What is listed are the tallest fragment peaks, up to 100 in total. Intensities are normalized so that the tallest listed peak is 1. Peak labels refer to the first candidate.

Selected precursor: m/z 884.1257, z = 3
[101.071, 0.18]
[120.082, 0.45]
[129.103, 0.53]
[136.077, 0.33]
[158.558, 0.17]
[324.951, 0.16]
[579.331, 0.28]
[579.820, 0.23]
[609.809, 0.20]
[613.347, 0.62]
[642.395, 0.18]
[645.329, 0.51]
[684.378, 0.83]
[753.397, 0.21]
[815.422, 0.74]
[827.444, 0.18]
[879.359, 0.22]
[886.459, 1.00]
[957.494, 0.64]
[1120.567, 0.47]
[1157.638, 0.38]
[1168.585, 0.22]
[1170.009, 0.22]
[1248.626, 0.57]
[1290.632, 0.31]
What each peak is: 101.071 imm. Q; 120.082 imm. F; 136.077 imm. Y; 609.809 b11(2+); 613.347 y6; 645.329 b12(2+); 684.378 y7; 815.422 b8; 886.459 y9; 957.494 y10; 1120.567 y11; 1248.626 y12
Sequence: LKSNLDSGQFQAIQYAAMAGLNGPR
Confidence: 0.90
Share of listed intensity explained: 67% | Backbone bonds with an ion: 9 of 24 | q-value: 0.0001 | From protein: LL-diaminopimelate aminotransferase (dapL, A0A1M6BR64) | Measured neutral mass: 2649.355 Da

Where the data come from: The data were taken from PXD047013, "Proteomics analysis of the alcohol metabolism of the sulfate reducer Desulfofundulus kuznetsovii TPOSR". The origin of the sample is Desulfofundulus sp. TPOSR. Experimental condition: strain: TPOSR (DSM 110707); genome: GCF_011393055.1; material: cells; treatment: lactate (20 mM) as electron donor; time: mid-exponential phase. Enzymatic digestion was performed using trypsin. Spectra from Orbitrap Exploris 480, fragmentation method HCD.